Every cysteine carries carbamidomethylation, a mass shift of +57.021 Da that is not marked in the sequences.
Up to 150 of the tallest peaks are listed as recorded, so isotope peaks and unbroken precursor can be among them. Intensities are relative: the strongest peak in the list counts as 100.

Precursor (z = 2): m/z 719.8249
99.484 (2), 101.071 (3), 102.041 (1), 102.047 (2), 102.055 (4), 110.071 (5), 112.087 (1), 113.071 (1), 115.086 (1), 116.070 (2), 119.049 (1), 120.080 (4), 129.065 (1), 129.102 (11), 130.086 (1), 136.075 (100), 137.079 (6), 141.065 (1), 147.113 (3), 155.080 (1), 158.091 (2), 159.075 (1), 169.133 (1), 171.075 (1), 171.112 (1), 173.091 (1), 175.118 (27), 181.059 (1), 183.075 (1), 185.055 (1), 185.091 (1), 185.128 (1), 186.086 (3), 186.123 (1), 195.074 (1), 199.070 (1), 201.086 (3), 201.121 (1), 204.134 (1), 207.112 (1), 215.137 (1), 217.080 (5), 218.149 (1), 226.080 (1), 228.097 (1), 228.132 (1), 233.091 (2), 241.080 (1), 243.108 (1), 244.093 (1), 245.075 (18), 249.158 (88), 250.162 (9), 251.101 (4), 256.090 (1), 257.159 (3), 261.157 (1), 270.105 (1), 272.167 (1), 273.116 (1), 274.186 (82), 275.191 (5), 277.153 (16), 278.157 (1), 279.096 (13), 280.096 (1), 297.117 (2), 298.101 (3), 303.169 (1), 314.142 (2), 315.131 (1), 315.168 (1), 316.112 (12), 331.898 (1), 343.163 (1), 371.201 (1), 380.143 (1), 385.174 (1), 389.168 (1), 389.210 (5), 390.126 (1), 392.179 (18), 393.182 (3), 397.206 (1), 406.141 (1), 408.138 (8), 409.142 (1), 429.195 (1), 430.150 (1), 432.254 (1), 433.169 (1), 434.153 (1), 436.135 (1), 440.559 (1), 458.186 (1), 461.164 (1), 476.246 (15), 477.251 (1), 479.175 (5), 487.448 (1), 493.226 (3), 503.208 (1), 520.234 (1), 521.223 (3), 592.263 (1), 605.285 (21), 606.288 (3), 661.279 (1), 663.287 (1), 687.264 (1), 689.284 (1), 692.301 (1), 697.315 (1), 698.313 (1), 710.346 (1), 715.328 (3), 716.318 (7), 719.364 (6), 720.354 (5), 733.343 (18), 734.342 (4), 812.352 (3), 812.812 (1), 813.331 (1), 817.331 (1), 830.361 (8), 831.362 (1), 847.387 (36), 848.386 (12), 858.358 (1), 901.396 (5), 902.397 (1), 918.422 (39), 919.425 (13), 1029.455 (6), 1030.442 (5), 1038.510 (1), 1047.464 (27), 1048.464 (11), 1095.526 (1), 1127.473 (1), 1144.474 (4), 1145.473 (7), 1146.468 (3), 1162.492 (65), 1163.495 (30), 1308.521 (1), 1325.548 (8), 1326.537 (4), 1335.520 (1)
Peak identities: y1 +R at 175.118; y2 +V at 274.186; y3 +D at 389.210; y4 +S at 476.246; y5 +E at 605.285; y6 +Q at 733.343; y7 +N at 847.387; y8 +A at 918.422; y9 +E at 1047.464; y10 +D at 1162.492; y11 +Y at 1325.548; b2 +LY at 277.153; b3 +D at 392.179; b4 +E at 521.223; b5 +A at 592.263; y1-NH3 at 158.091; y2-NH3 at 257.159; y3-H2O at 371.201; y6-H2O at 715.328; y6-NH3 at 716.318; y7-NH3 at 830.361; y8-NH3 at 901.396; y9-H2O at 1029.455; y9-NH3 at 1030.442; y10-H2O at 1144.474; y10-NH3 at 1145.473; y11-NH3 at 1308.521; b4-H2O at 503.208; b7-NH3 at 817.331; a2 at 249.158; a4 at 493.226; int(EA-CO) at 173.091; int(EA-H2O) at 183.075; int(AN) at 186.086; int(ES-H2O) at 199.070; int(EA) at 201.086; int(ES) at 217.080; int(NQ) at 243.108; int(DE) at 245.075; int(YD-CO) at 251.101; int(YD) at 279.096; int(EAN-H2O) at 297.117; int(DEA-H2O) at 298.101; int(ANQ) at 314.142; int(EAN) at 315.131; int(DEA) at 316.112; int(YDE-H2O) at 390.126; int(YDE) at 408.138; int(YDEA) at 479.175; imm Q at 101.071; imm E at 102.055; imm R-NH3 at 112.087; imm Y at 136.075; imm Y+i at 137.079; a2+i at 250.162; y2+i at 275.191; b2+i at 278.157; int(YD)+i at 280.096; b3+i at 393.182; int(YDE)+i at 409.142; y4+i at 477.251; y5+i at 606.288; y6+i at 734.342; y7-NH3+i at 831.362; y7+i at 848.386; y8-NH3+i at 902.397; y8+i at 919.425; y9+i at 1048.464; y10-NH3+i at 1146.468; y10+i at 1163.495
Sequence: LYDEANQESDVR
Conf.: high, 99%
Other candidates: none
Mods: none; Theoretical neutral mass: 1437.6372 Da; Intensity explained: 88%; Taxon: Phaeodactylum tricornutum; Observed mass: 1437.635 Da; Residues the ladder does not order: none

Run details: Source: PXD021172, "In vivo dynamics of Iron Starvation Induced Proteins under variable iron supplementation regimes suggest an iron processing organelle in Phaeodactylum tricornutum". The sample is from Phaeodactylum tricornutum. Conditions of this sample: material: cells. Peptides were produced with trypsin as the protease. Instrument used: Q Exactive Plus.